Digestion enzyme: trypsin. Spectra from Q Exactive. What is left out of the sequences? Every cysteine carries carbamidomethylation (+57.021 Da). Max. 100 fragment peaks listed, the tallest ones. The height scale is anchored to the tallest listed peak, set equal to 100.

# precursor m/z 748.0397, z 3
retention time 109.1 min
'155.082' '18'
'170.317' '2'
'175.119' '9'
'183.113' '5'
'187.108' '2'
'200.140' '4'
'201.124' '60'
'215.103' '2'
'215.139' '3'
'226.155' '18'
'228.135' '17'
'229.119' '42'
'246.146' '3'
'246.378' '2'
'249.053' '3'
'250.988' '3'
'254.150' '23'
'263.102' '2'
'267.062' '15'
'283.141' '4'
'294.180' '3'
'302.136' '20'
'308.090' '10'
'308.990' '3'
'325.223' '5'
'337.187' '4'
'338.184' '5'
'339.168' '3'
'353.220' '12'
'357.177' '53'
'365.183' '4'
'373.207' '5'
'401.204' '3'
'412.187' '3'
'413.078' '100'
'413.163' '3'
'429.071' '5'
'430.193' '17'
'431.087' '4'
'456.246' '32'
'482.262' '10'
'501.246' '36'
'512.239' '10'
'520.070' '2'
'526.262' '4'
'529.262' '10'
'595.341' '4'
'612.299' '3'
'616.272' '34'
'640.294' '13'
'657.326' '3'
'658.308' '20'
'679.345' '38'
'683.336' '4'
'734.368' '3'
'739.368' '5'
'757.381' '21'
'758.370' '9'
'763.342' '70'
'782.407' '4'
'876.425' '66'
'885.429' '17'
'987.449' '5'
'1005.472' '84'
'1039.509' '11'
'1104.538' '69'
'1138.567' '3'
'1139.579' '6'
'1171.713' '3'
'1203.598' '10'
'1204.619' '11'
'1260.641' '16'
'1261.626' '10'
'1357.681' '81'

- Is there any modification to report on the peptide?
  Negative.

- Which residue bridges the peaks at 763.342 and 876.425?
  The peaks are 113.083 apart, matching leucine or isoleucine (L/I) with residue mass 113.084.

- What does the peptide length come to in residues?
  A total of 19 residues.

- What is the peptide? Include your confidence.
  DLQVSDVQPGVVELFDYYR (confidence 0.99)

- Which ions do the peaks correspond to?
  int(PG): 155.082
y1: 175.119
int(VS): 187.108
int(QV-CO): 200.140
a2: 201.124
int(DV): 215.103
int(QV): 228.135
b2: 229.119
int(PGV): 254.150
int(FD): 263.102
int(QPG): 283.141
int(VSD): 302.136
y2: 338.184
b3-H2O: 339.168
int(PGVV): 353.220
b3: 357.177
int(VSDV): 401.204
int(QVSD): 430.193
b4: 456.246
int(PGVVE): 482.262
y3: 501.246
y4: 616.272
b6-H2O: 640.294
b6: 658.308
y11++: 679.345
y12-H2O++: 734.368
b7-H2O: 739.368
b7: 757.381
y5: 763.342
y6: 876.425
b8: 885.429
y7-H2O: 987.449
y7: 1005.472
b10: 1039.509
y8: 1104.538
b11: 1138.567
y9: 1203.598
y11: 1357.681

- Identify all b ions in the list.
  b2, b3, b4, b6, b7, b8, b10 and b11.